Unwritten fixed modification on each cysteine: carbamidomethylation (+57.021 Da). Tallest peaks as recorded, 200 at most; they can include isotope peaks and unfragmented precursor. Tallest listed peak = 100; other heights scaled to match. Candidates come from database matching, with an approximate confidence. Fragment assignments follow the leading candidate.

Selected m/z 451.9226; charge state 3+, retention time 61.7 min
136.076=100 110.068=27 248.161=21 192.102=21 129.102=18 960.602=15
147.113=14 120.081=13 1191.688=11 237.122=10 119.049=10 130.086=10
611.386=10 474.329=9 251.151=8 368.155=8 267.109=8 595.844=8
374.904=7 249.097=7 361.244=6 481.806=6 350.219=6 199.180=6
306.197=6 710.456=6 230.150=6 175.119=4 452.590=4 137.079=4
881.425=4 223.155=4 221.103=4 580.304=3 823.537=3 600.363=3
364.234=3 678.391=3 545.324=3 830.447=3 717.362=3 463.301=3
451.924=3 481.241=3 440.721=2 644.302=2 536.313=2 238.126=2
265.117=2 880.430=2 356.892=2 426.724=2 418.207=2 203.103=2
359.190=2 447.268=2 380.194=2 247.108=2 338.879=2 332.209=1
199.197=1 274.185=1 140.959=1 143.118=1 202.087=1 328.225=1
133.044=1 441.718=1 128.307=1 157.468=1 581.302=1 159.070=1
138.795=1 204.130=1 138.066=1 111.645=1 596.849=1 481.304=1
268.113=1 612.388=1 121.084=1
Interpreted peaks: y1 +K 147.113; y2 +T 248.161; y3 +I 361.244; y4 +L 474.329; y5 +H 611.386; y5^2+ 306.197; y6 +V 710.456; y7 +L 823.537; y8 +H 960.602; y9^2+ +E 545.324; y10^2+ +T 595.844; b2 +YT 265.117; b5 +EHL 644.302; b7 +VH 880.430; b7^2+ 440.721; y1-18 129.102; y1-17 130.086; y2-18 230.150; y9-18^2+ 536.313; b2-18 247.108; a2 237.122; p^3+ 451.924; internal-HL-28 223.155; internal-EH-18 249.097; internal-HL 251.151; internal-EH 267.109; internal-LIT 328.225; internal-HLV 350.219; internal-HLI 364.234; internal-TEH 368.155; internal-EHL 380.194; internal-LVHL 463.301; internal-TEHL 481.241; imm. Y 136.076; imm. Y isotope 137.079; a2 isotope 238.126; internal-EH isotope 268.113; y5 isotope 612.388
Suggested sequence: YTEHLVHLITK, very strong, 99%
Modified residues: none
Calculated mass: 1352.7452 Da
Mass error: +0.5 ppm
Protein's organism: Drosophila melanogaster

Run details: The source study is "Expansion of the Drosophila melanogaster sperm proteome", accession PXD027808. The sample material stems from Drosophila melanogaster. The sample: strain: w1118; material: sperm from seminal vesicles; time: 7 days old; medium: cornmeal medium. Proteolysis: trypsin. Source instrument: Q Exactive.